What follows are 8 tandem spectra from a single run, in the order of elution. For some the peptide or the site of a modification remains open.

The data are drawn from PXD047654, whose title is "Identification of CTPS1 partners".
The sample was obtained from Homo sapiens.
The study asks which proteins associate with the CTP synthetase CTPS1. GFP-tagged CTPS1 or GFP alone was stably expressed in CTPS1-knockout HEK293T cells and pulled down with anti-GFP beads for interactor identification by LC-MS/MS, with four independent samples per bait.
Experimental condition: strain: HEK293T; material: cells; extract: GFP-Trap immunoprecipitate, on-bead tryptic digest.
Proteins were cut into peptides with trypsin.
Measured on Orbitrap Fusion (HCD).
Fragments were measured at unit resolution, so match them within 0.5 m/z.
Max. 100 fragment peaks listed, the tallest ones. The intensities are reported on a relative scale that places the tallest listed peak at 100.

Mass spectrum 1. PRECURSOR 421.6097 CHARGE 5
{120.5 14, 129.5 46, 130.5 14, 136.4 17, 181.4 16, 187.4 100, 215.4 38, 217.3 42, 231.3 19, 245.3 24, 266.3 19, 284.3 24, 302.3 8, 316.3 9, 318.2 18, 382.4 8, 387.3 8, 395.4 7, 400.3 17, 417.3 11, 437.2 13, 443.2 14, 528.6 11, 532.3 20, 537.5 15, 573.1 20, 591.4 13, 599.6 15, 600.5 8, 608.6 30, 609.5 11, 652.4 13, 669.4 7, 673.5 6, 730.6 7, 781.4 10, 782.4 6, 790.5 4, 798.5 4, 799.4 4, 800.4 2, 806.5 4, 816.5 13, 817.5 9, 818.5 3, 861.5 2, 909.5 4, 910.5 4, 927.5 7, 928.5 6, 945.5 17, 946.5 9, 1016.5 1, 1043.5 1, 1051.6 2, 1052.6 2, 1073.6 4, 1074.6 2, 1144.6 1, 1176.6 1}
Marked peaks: y(2) 284.3 | y(5) 669.4 | y(6) 816.5 | y(7) 945.5 | y(8) 1073.6 | y(8)++ 537.5 | y(9) 1144.6 | y(9)++ 573.1 | y(9)+++ 382.4 | y(10)++ 608.6 | y(12)++ 730.6 | b(2) 215.4 | b(3) 302.3 | b(4) 417.3 | b(5) 532.3 | y(2)-H2O 266.3 | y(3)-NH3 395.4 | y(5)-NH3 652.4 | y(6)-H2O 798.5 | y(6)-NH3 799.4 | y(7)-H2O 927.5 | y(10)-H2O++ 599.6 | a(2) 187.4 | a(8) 861.5 | y(6)-NH3 M+1 800.4 | y(7) M+1 946.5 | y(8) M+1 1074.6
Candidate sequences:
* TLSDDLDEAAKEFQEKHK, probability 99%
Intensity explained: 52%
Bonds covered: 12 of 17
Observed mass: 2103.012 Da

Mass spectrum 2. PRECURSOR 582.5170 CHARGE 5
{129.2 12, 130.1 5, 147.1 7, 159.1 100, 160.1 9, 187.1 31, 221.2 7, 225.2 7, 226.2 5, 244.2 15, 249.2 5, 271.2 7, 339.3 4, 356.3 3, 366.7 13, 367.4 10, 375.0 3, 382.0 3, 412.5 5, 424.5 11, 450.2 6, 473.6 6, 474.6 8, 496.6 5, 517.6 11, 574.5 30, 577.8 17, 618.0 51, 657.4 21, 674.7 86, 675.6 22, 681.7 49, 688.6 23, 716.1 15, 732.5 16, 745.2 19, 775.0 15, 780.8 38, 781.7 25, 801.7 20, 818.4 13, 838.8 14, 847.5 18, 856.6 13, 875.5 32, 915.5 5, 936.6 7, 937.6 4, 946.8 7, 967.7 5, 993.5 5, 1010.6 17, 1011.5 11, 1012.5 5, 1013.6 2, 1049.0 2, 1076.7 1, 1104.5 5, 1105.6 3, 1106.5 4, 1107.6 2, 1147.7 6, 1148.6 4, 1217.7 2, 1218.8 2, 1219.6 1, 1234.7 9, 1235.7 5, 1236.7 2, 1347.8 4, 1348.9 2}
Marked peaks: y(1) 147.1 | y(2) 244.2 | y(6) 732.5 | y(6)++ 366.7 | y(7) 847.5 | y(7)++ 424.5 | y(8) 1010.6 | y(9) 1147.7 | y(9)++ 574.5 | y(10) 1234.7 | y(14)++ 838.8 | y(20)+++ 780.8 | y(21)+++ 818.4 | y(22)+++ 856.6 | y(23)+++ 875.5 | b(2) 187.1 | b(10)++ 517.6 | b(13)++ 674.7 | y(1)-H2O 129.2 | y(5)-H2O 657.4 | y(8)-NH3 993.5 | b(14)-H2O++ 716.1 | a(2) 159.1 | y(8) M+1 1011.5 | y(9) M+1 1148.6 | y(10) M+1 1235.7
Candidate sequences:
* SVVGNLHRLGVTNTIISHYDGRQFPK, probability 99%
Intensity explained: 58%
Bonds covered: 15 of 25
Observed mass: 2907.549 Da

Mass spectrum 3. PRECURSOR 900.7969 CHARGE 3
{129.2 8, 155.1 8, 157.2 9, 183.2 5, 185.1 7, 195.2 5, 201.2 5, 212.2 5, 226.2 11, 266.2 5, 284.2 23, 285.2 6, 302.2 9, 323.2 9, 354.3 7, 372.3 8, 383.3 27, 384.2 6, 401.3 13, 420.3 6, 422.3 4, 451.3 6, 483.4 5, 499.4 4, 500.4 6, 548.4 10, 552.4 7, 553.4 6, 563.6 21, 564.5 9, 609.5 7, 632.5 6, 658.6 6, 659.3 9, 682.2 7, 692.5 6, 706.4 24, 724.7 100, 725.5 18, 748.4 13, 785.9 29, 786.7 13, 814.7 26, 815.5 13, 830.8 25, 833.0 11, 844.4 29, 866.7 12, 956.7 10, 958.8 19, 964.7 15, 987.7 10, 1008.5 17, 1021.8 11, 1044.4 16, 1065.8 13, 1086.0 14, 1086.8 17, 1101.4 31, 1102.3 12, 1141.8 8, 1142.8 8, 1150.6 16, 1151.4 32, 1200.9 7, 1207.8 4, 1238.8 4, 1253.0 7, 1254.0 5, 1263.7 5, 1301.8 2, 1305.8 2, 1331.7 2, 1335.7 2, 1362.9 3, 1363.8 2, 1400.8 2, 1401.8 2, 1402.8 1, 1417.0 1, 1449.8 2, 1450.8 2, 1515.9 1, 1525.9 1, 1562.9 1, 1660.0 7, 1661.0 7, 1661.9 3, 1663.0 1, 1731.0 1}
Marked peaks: y(11) 1305.8 | y(12) 1362.9 | y(13) 1449.8 | y(14) 1562.9 | y(15) 1660.0 | y(15)++ 830.8 | y(16) 1731.0 | y(18)++ 958.8 | y(19)++ 1008.5 | y(21)++ 1101.4 | y(22)++ 1150.6 | b(2) 201.2 | b(3) 302.2 | b(4) 401.3 | b(5) 500.4 | y(1)-H2O 129.2 | y(3)-H2O 354.3 | y(4)-H2O 483.4 | b(2)-H2O 183.2 | b(3)-H2O 284.2 | b(4)-H2O 383.3 | b(4)-H2O M+1 384.2 | y(12) M+1 1363.8 | y(13) M+1 1450.8 | y(15) M+1 1661.0
Candidate sequences:
* (+42.01)-SATVVDAVNAAPLSGSKEMSLEEPKK, probability 99%
Intensity explained: 26%
Bonds covered: 12 of 25
Observed mass: 2699.369 Da

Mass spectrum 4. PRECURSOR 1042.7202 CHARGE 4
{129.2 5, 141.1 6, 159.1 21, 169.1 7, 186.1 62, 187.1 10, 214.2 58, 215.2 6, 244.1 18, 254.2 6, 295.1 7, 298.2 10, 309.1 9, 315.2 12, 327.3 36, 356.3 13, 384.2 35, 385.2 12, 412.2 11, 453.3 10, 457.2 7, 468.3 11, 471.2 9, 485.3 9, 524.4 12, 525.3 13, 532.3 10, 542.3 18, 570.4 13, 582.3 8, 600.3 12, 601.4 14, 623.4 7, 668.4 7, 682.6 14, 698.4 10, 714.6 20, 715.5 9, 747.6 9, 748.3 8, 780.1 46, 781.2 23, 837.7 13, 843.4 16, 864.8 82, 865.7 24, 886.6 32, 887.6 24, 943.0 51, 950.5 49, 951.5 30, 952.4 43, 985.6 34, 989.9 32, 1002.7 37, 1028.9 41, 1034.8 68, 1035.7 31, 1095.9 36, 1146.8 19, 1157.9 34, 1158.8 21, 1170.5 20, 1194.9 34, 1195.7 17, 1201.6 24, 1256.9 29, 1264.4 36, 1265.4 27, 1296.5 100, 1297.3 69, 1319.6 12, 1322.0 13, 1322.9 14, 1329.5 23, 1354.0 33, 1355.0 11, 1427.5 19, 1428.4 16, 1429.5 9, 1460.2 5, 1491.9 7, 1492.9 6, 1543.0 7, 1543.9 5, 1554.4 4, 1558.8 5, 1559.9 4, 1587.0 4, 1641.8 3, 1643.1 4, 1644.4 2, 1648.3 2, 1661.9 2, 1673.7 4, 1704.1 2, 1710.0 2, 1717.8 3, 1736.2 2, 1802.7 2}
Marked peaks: y(6) 668.4 | y(9) 950.5 | y(11) 1201.6 | y(11)++ 601.4 | y(13)++ 714.6 | y(14) 1558.8 | y(14)++ 780.1 | y(15) 1673.7 | y(19)++ 1034.8 | y(21)++ 1146.8 | y(24)++ 1296.5 | y(24)+++ 864.8 | y(25)++ 1354.0 | y(27)++ 1491.9 | y(28)+++ 1028.9 | y(30)++ 1643.1 | y(30)+++ 1095.9 | y(32)+++ 1157.9 | b(2) 214.2 | b(3) 327.3 | b(4) 384.2 | b(5) 570.4 | b(6) 698.4 | b(3)-H2O 309.1 | a(2) 186.1 | a(4) 356.3 | a(5) 542.3 | y(13) or y(26)++ 1427.5 | W immonium 159.1 | b(4) M+1 385.2 | y(9) M+1 951.5 | y(14) M+1 1559.9
Candidate sequences:
* NVLGWQDANSTEFDPTTSHPVVVDMPEHNPGQM(+15.99)GGTMR, probability 60%
* NVLGWQDANSTEFDPTTSHPVVVDMPEHNPGQMGGTM(+15.99)R, probability 35%
These differ only in where the modification sits.
Observed mass: 4166.852 Da

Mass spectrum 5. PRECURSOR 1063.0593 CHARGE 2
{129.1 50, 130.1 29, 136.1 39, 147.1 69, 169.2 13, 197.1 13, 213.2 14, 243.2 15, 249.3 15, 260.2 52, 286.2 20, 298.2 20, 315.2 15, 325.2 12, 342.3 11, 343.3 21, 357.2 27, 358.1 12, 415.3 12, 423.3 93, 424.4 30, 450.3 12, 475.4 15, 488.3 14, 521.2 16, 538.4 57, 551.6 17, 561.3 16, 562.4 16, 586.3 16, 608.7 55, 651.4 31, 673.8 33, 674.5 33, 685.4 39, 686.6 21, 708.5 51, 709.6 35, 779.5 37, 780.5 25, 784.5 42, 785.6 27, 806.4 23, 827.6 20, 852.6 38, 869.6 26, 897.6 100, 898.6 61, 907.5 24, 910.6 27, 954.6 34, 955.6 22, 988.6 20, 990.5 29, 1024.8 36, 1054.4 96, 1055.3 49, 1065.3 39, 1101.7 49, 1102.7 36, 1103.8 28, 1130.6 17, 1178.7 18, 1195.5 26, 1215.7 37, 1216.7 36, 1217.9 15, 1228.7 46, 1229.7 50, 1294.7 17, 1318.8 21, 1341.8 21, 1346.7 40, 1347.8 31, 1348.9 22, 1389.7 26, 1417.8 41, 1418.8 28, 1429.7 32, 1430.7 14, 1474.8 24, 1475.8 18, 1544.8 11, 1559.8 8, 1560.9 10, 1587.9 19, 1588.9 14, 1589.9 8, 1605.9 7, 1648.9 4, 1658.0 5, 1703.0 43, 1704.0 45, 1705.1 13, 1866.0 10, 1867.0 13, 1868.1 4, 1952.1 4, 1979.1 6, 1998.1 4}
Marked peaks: y(1) 147.1 | y(2) 260.2 | y(3) 423.3 | y(4) 538.4 | y(5) 651.4 | y(6) 708.5 | y(7) 779.5 | y(8) 910.6 | y(9) 1024.8 | y(10)++ 586.3 | y(11) 1228.7 | y(12) 1341.8 | b(3) 315.2 | b(6) 685.4 | b(7) 784.5 | b(8) 897.6 | b(9) 954.6 | b(10) 1101.7 | b(10)++ 551.6 | b(11) 1215.7 | b(11)++ 608.7 | b(12) 1346.7 | b(13) 1417.8 | b(14) 1474.8 | b(15) 1587.9 | b(16) 1703.0 | b(17) 1866.0 | b(18) 1979.1 | y(1)-H2O 129.1 | y(2)-NH3 243.2 | y(4)-NH3 521.2 | b(2)-H2O 169.2 | b(3)-NH3 298.2 | a(8) 869.6 | a(12) 1318.8 | a(15) 1559.8 | parent-H2O++ 1054.4 | Y immonium 136.1 | y(3) M+1 424.4 | b(6) M+1 686.6 | b(7) M+1 785.6 | b(8) M+1 898.6 | b(9) M+1 955.6 | b(10) M+1 1102.7 | b(11) M+1 1216.7 | b(12) M+1 1347.8 | b(13) M+1 1418.8 | b(14) M+1 1475.8 | b(15) M+1 1588.9 | b(16) M+1 1704.0 | b(17) M+1 1867.0
Candidate sequences:
* VSQVRDVIGFNMAGLDYLK, probability 99%
Intensity explained: 65%
Bonds covered: 14 of 18
Observed mass: 2124.104 Da

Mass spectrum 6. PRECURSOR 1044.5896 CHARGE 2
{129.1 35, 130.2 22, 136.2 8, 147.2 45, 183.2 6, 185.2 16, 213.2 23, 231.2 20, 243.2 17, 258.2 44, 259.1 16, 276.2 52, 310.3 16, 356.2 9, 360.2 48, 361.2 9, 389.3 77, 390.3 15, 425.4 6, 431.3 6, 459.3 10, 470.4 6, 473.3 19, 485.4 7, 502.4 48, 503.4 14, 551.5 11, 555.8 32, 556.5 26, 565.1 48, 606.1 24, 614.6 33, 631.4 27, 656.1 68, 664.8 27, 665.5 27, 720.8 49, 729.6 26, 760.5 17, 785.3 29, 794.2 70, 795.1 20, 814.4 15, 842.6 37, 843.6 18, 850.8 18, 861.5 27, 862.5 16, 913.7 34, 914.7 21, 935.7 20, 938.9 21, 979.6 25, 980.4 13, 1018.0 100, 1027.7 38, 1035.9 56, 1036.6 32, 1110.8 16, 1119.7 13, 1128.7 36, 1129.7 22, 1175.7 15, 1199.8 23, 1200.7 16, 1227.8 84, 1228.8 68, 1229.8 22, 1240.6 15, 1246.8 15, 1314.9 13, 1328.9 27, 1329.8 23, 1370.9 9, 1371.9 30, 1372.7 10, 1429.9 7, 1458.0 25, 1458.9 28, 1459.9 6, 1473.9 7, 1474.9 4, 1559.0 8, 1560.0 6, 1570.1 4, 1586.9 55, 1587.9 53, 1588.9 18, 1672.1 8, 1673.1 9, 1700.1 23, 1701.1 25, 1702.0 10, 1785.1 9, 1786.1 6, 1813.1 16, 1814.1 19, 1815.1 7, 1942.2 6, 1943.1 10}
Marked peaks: y(1) 147.2 | y(2) 276.2 | y(3) 389.3 | y(4) 502.4 | y(5) 631.4 | y(6) 760.5 | y(7) 861.5 | y(10) 1175.7 | y(11) 1246.8 | y(13) 1473.9 | b(2) 213.2 | b(3) 360.2 | b(4) 459.3 | b(6) 729.6 | b(7) 842.6 | b(8) 913.7 | b(9) 1027.7 | b(10) 1128.7 | b(10)++ 565.1 | b(11) 1227.8 | b(11)++ 614.6 | b(12) 1328.9 | b(13) 1458.0 | b(14) 1586.9 | b(14)++ 794.2 | b(15) 1700.1 | b(16) 1813.1 | b(17) 1942.2 | y(1)-H2O 129.1 | y(2)-H2O 258.2 | y(4)-NH3 485.4 | b(10)-H2O 1110.8 | a(2) 185.2 | a(4) 431.3 | a(11) 1199.8 | a(13) 1429.9 | a(14) 1559.0 | a(15) 1672.1 | a(16) 1785.1 | parent-H2O++ 1035.9 | b(3) M+1 361.2 | y(3) M+1 390.3 | y(4) M+1 503.4 | b(7) M+1 843.6 | y(7) M+1 862.5 | b(8) M+1 914.7 | b(10) M+1 1129.7 | b(11) M+1 1228.8 | b(12) M+1 1329.8 | b(13) M+1 1458.9 | y(13) M+1 1474.9 | b(14) M+1 1587.9 | b(15) M+1 1701.1 | b(16) M+1 1814.1
Candidate sequences:
* VLFVRNLANTVTEEILEK, probability 99%
Intensity explained: 63%
Bonds covered: 16 of 17
Observed mass: 2087.165 Da

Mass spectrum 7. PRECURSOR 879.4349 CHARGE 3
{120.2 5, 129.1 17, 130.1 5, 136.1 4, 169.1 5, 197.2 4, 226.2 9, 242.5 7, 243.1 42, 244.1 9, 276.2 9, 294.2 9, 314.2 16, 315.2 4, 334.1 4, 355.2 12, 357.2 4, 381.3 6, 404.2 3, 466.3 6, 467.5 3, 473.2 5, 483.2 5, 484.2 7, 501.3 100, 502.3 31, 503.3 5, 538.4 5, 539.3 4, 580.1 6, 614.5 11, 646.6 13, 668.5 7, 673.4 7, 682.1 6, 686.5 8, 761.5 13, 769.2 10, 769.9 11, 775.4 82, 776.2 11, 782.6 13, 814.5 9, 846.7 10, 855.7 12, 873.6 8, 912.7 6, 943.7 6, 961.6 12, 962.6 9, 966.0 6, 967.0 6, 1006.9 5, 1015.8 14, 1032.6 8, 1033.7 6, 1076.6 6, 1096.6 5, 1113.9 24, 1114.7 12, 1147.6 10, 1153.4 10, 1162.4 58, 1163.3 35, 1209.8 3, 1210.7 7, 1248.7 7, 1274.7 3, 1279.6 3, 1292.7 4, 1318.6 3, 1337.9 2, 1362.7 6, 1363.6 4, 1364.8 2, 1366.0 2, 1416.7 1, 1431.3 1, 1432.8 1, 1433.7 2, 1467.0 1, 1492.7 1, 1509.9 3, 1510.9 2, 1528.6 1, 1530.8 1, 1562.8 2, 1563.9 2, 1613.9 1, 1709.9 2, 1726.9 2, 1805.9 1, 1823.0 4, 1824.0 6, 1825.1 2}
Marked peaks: y(2) 276.2 | y(3) 404.2 | y(4) 501.3 | y(5) 614.5 | y(6) 761.5 | y(6)++ 381.3 | y(8) 961.6 | y(9) 1032.6 | y(10) 1147.6 | y(11) 1248.7 | y(12) 1362.7 | y(12)++ 682.1 | y(13) 1509.9 | y(18)++ 1015.8 | y(20)++ 1113.9 | y(21)++ 1162.4 | y(21)+++ 775.4 | b(2) 243.1 | b(3) 314.2 | b(12) 1274.7 | y(1)-H2O 129.1 | y(4)-NH3 484.2 | y(21)-H2O++ 1153.4 | y(21)-H2O+++ 769.2 | b(2)-NH3 226.2 | F immonium 120.2 | y(4) M+1 502.3 | y(8) M+1 962.6 | y(9) M+1 1033.7 | y(12) M+1 1363.6 | y(13) M+1 1510.9
Candidate sequences:
* (+42.01)-AEAPPVSGTFKFNTDAAEFIPQEK, probability 99%
Intensity explained: 60%
Bonds covered: 15 of 23
Observed mass: 2635.283 Da

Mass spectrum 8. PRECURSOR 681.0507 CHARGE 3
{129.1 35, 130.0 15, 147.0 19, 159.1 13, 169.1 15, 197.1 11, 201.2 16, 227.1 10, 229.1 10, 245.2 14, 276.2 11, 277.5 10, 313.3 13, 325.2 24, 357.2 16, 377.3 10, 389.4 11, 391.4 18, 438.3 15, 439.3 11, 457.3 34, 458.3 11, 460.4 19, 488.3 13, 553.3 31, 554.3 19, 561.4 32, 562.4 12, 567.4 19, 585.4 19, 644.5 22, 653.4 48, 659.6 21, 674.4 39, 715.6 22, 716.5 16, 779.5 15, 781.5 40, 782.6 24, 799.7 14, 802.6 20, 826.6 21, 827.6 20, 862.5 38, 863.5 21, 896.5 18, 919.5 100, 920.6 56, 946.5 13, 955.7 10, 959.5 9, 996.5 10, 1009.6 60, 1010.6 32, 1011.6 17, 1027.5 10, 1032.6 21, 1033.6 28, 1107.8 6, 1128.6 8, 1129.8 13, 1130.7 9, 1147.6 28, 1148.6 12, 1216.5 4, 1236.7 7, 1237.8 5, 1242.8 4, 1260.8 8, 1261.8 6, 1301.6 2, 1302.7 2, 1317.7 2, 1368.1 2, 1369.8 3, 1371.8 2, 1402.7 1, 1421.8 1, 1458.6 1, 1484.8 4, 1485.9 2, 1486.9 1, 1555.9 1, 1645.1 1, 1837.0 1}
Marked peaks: y(1) 147.0 | y(2) 276.2 | y(3) 389.4 | y(4) 460.4 | y(5) 561.4 | y(6) 674.4 | y(8) 862.5 | y(9) 919.5 | y(10) 1032.6 | y(11) 1147.6 | y(12) 1260.8 | b(4) 457.3 | b(4)++ 229.1 | b(6) 653.4 | b(7) 781.5 | b(7)++ 391.4 | b(9) 1009.6 | b(12) 1236.7 | y(1)-H2O 129.1 | y(12)-H2O 1242.8 | y(13)-NH3 1371.8 | b(10)-NH3++ or b(10)-H2O++ 553.3 | b(4) M+1 458.3 | y(5) M+1 562.4 | b(7) M+1 782.6 | y(8) M+1 863.5 | y(9) M+1 920.6 | b(9) M+1 1010.6 | y(11) M+1 1148.6 | b(12) M+1 1237.8 | y(12) M+1 1261.8
Candidate sequences:
* KSQLPVQLDLGGMLTALEK, probability 99%
Intensity explained: 56%
Bonds covered: 14 of 18
Observed mass: 2040.130 Da